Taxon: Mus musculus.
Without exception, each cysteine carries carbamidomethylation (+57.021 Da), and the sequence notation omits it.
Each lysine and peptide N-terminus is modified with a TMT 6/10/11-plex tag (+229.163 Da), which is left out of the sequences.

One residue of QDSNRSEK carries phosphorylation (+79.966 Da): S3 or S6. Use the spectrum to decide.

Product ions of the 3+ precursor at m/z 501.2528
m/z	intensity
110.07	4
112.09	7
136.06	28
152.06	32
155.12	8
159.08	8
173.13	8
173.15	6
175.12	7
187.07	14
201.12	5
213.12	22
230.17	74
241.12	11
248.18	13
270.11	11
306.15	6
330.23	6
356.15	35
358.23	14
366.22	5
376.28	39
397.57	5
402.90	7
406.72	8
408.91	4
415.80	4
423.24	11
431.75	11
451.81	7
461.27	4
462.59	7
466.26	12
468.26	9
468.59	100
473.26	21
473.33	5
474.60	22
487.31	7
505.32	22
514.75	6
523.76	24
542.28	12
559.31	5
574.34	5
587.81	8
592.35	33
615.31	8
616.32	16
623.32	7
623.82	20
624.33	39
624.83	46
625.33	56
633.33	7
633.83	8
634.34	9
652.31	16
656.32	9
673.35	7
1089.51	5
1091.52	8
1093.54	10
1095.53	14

With the modification on S3 there is a fit to y5++ at 431.75 and y3 at 592.35; with it on S6 there is not. The position is S3, as in QDS(+79.97)NRSEK.

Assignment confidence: confident
What each peak is: 376.28 is y1, 505.32 is y2, 592.35 is y3, 431.75 is y5++, 358.23 is b1, 473.26 is b2, 487.31 is y2-H2O, 574.34 is y3-H2O, 366.22 is y4-NH3++, 423.24 is y5-NH3++, 466.26 is y6-H3PO4++, 542.28 is b3-H3PO4, 656.32 is b4-H3PO4, 406.72 is b5-H3PO4++, 514.75 is b7-H3PO4++, 330.23 is a1, 468.59 is precursor-H3PO4+++, 112.09 is Imm-R-NH3, 230.17 is intact tag